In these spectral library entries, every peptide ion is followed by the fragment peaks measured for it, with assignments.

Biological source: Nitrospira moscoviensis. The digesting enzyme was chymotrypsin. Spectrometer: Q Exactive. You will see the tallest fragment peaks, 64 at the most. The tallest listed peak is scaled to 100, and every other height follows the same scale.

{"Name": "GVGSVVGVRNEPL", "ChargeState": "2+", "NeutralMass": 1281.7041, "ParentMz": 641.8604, "masses": [101.072, 102.056, 104.053, 110.072, 115.087, 120.081, 129.103, 132.102, 136.076, 141.102, 145.061, 157.098, 159.113, 166.087, 171.150, 173.129, 182.081, 183.150, 186.088, 187.072, 187.107, 197.129, 199.109, 200.140, 209.092, 211.145, 214.119, 215.139, 226.119, 228.134, 229.155, 240.135, 244.130, 256.128, 268.165, 273.120, 277.120, 280.167, 283.141, 298.177, 301.151, 308.160, 325.188, 337.187, 354.214, 365.183, 372.227, 382.209, 400.218, 556.284, 568.278, 613.342, 628.343, 655.352, 727.410, 770.410, 784.432, 883.501, 885.491, 898.476, 982.574, 1026.573, 1054.566, 1126.625], "heights": [9, 6, 3, 9, 3, 15, 100, 5, 7, 3, 5, 21, 3, 7, 3, 3, 4, 9, 3, 3, 4, 3, 4, 3, 3, 7, 7, 3, 15, 3, 30, 5, 6, 4, 5, 4, 4, 5, 17, 3, 9, 3, 3, 4, 7, 5, 6, 9, 3, 4, 5, 6, 7, 5, 4, 3, 36, 32, 3, 3, 8, 5, 5, 10], "annotation": ["", "imm. E", "", "", "", "", "a2", "y1", "", "", "int GS", "b2", "int SV-CO", "", "", "", "", "", "", "", "int SV", "", "", "", "", "y2-H2O", "b3", "", "int VGS-H2O", "", "y2", "", "int VGS", "", "", "", "", "", "b4-H2O", "", "b4", "", "", "", "", "", "a5", "b5-H2O", "b5", "", "", "", "y5", "", "y6", "", "y7", "y8", "", "", "y9", "a11", "b11", "y11"]}
Conf.: 98%

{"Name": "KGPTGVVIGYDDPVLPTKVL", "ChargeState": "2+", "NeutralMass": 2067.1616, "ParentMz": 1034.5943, "masses": [155.081, 169.134, 171.113, 183.149, 187.108, 197.128, 199.108, 211.145, 212.140, 228.172, 229.155, 230.150, 240.134, 309.192, 327.203, 339.205, 355.199, 357.215, 359.267, 366.215, 384.225, 398.277, 408.261, 412.217, 426.272, 440.289, 451.147, 454.269, 483.294, 511.290, 512.322, 521.344, 539.357, 540.311, 557.367, 611.391, 624.375, 639.385, 650.335, 670.454, 717.469, 724.472, 735.477, 752.467, 760.349, 866.573, 970.486, 972.546, 1017.498, 1087.575, 1184.602, 1185.605, 1202.607, 1316.706, 1317.710, 1370.747, 1398.730, 1400.718, 1429.798, 1430.822, 1483.831, 1484.825, 1494.812, 1511.813], "heights": [6, 8, 11, 11, 4, 5, 30, 4, 5, 6, 10, 21, 8, 10, 100, 6, 8, 5, 20, 4, 9, 6, 17, 11, 51, 13, 5, 6, 5, 5, 6, 4, 14, 13, 56, 6, 7, 22, 4, 11, 8, 4, 9, 23, 11, 19, 5, 9, 4, 11, 6, 6, 51, 6, 7, 5, 21, 5, 5, 4, 6, 7, 5, 44], "annotation": ["int GP", "int PV-CO", "int IG", "int LP-CO", "", "int PV", "int PT", "int LP", "int TK-H2O", "int KV", "", "int TK", "", "int PTK-H2O", "int PTK", "", "int PTGV", "int TGVV", "y3", "b4-H2O", "b4", "", "", "", "int PTKV", "int LPTK", "int GYDD", "int PTGVV", "", "", "a6", "", "y5-H2O", "b6", "y5", "a7", "", "b7", "b13++", "y6", "", "a8", "", "b8", "", "y8", "", "b10", "", "b11", "b12-H2O", "b12-H2O isotope", "b12", "y12", "y12 isotope", "", "b14", "", "y13", "", "", "", "", "b15"]}
Conf.: 99%

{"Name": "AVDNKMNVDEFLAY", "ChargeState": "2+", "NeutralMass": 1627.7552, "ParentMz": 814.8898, "masses": [115.086, 120.081, 129.103, 136.076, 141.066, 143.118, 155.081, 157.134, 159.091, 165.055, 166.087, 169.097, 171.113, 171.149, 182.082, 183.149, 185.129, 186.088, 186.124, 187.072, 188.072, 200.140, 201.124, 214.119, 215.103, 219.114, 223.108, 226.119, 229.155, 233.166, 240.134, 244.093, 245.077, 249.124, 253.119, 261.161, 268.166, 277.119, 286.140, 383.230, 392.146, 528.282, 659.323, 680.830, 681.331, 682.738, 702.332, 744.754, 745.089, 768.099, 773.373, 773.872, 774.099, 774.364, 817.358, 872.430, 946.386, 947.408, 987.461, 1099.495, 1116.497, 1151.650, 1263.580, 1293.758], "heights": [4, 100, 37, 19, 4, 31, 5, 6, 5, 8, 13, 4, 18, 4, 28, 7, 8, 7, 6, 7, 4, 3, 4, 4, 4, 4, 6, 9, 7, 7, 5, 5, 13, 4, 17, 6, 5, 4, 5, 8, 7, 5, 5, 4, 4, 4, 4, 5, 6, 5, 4, 13, 4, 17, 4, 8, 6, 3, 7, 4, 13, 5, 6, 4], "annotation": ["", "imm. F", "", "imm. Y", "", "a2", "", "int LA-CO", "", "", "", "", "b2", "", "y1", "", "int LA", "", "int NV-CO", "", "", "", "", "int NV", "int VD", "", "", "", "", "int FL-CO", "", "", "int DE", "int EF-CO", "y2", "int FL", "", "int EF", "b3", "", "int DEF", "b5", "b6", "", "", "", "", "", "", "", "b7", "", "", "", "", "b8", "", "", "b9", "", "b10", "", "b11", ""]}
Conf.: 99%

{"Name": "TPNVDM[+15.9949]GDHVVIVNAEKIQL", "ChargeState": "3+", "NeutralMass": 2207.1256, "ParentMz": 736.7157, "masses": [155.082, 157.134, 159.092, 165.055, 166.054, 166.086, 169.098, 171.113, 171.150, 173.128, 175.119, 182.081, 185.129, 185.166, 186.088, 186.124, 188.071, 195.077, 195.114, 197.129, 199.108, 200.104, 201.124, 203.139, 205.097, 212.103, 213.160, 214.119, 215.139, 226.119, 228.098, 229.155, 240.134, 242.150, 243.133, 244.131, 258.145, 260.161, 275.993, 283.141, 303.988, 311.173, 313.151, 315.131, 369.179, 376.165, 412.223, 441.678, 478.203, 483.692, 491.206, 492.199, 501.343, 527.738, 541.734, 574.294, 591.273, 655.379, 768.468, 815.466, 882.343, 983.418, 1058.530, 1294.610], "heights": [18, 36, 17, 18, 23, 17, 22, 50, 17, 26, 16, 34, 29, 20, 37, 34, 18, 20, 20, 26, 53, 31, 26, 16, 20, 40, 30, 30, 26, 23, 45, 41, 42, 87, 45, 16, 20, 23, 29, 16, 28, 24, 21, 32, 16, 31, 18, 19, 50, 18, 22, 100, 22, 27, 52, 18, 30, 28, 27, 22, 17, 33, 18, 16], "annotation": ["", "", "", "", "", "", "", "a2", "", "", "", "", "", "", "", "", "", "", "", "", "b2", "", "", "", "", "", "", "", "", "", "", "", "", "y2-H2O", "y2-NH3", "", "", "y2", "", "", "", "int PNV", "b3", "int NAE", "", "", "b4", "", "", "b9-NH3++", "", "b9++", "y4", "", "b10++", "", "b11++", "", "", "y7", "", "", "", "b12"]}
Conf.: 99%

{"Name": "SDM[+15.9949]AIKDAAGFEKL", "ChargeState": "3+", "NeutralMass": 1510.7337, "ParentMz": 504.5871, "masses": [110.072, 115.051, 115.087, 116.071, 120.081, 123.081, 129.103, 130.065, 131.082, 132.102, 136.076, 143.118, 155.071, 156.077, 157.061, 157.134, 159.077, 159.092, 165.055, 166.086, 167.056, 169.134, 171.114, 173.081, 175.072, 177.103, 181.061, 182.082, 183.150, 185.129, 187.145, 188.071, 201.125, 203.066, 205.096, 215.140, 219.081, 225.113, 229.155, 240.135, 242.149, 243.122, 258.145, 260.197, 279.127, 279.159, 293.137, 299.063, 300.063, 301.061, 321.120, 346.142, 350.102, 371.230, 389.238, 418.997, 421.140, 468.220, 482.308, 593.331, 662.335, 664.366, 719.336, 732.359], "heights": [14, 5, 5, 8, 80, 6, 100, 5, 5, 11, 16, 6, 21, 8, 13, 16, 4, 4, 6, 10, 6, 4, 4, 4, 9, 9, 4, 5, 3, 9, 4, 5, 4, 7, 8, 4, 4, 14, 11, 22, 4, 4, 4, 16, 4, 4, 11, 4, 5, 4, 4, 4, 6, 5, 6, 11, 7, 6, 5, 11, 3, 4, 5, 4], "annotation": ["", "", "", "", "imm. F", "", "", "", "", "y1", "", "", "", "", "", "", "", "", "", "", "", "", "", "", "a2", "", "", "", "", "", "", "", "", "b2", "", "", "", "", "", "", "", "", "", "y2", "", "", "", "", "", "", "", "", "b3", "y3-H2O", "y3", "", "b4", "", "", "y5", "", "y6", "", ""]}
Conf.: 99%